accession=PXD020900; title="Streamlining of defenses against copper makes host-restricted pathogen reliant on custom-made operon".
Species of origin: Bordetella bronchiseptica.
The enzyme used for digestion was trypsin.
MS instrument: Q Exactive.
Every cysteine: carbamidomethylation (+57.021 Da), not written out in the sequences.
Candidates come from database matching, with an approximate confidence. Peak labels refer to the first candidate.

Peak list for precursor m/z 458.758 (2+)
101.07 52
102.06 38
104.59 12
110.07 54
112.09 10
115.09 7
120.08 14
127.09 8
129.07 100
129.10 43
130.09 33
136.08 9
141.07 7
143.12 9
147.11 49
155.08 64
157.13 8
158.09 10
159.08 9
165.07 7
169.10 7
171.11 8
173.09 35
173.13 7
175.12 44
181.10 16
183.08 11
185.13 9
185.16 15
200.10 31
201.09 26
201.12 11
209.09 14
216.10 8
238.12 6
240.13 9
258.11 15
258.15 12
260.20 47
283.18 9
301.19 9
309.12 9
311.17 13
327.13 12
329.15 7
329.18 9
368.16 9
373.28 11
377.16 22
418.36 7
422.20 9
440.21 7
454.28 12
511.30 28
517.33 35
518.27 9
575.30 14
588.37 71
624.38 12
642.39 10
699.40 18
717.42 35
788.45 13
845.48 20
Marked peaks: a2 101.07, E immonium 102.06, b2 129.07, y1-18 129.10, y1-17 130.09, y1 147.11, int. AE-28 173.09, int. SI-28 173.13, int. AE-18 183.08, b3 200.10, int. AE 201.09, int. SI 201.12, int. AGS 216.10, int. GSI-18 240.13, int. GAE 258.11, int. GSI 258.15, y2 260.20, b4 329.15, int. AGSI 329.18, y3 373.28, y5 517.33, y6 588.37, y7-18 699.40, y7 717.42, y8 788.45, y9 845.48
Peptide call: AGAEAGSILK
Confidence: 0.99
PTMs: none | Calculated mass: 915.5025 Da | Bond coverage: 8 of 9 | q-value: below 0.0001 | Residues whose order the peaks leave open: G6-S7